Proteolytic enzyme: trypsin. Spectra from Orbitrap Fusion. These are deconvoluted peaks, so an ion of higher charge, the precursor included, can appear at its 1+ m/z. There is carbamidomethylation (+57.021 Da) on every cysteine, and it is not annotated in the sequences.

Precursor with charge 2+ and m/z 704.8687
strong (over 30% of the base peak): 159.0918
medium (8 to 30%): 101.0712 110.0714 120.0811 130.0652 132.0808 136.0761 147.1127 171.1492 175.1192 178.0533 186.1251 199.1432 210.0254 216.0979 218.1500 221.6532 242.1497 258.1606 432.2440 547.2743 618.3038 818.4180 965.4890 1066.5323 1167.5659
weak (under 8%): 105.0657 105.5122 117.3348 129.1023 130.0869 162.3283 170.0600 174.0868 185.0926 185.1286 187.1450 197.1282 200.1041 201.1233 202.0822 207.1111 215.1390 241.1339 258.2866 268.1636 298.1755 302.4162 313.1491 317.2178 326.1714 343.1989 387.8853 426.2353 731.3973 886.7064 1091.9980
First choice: GALTTFSIAN[+0.9840]DVAK (0.99)
Chemical formula: C62H101N15O22
Theoretical neutral mass: 1407.7246 Da
Precursor error: -1.2 ppm
Bonds covered: 11 of 13
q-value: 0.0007
Observed mass: 1407.723 Da
Order taken from the database: G1-L3
Assigned peaks:
- 101.0712: a2
- 120.0811: immonium F
- 129.1023: y1-H2O
- 130.0869: y1-NH3
- 147.1127: y1
- 201.1233: y2-NH3
- 218.1500: y2
- 242.1497: b3
- 317.2178: y3
- 343.1989: b4
- 426.2353: b5-H2O
- 432.2440: y4
- 547.2743: y5
- 618.3038: y6
- 731.3973: y7
- 818.4180: y8
- 965.4890: y9
- 1066.5323: y10
- 1167.5659: y11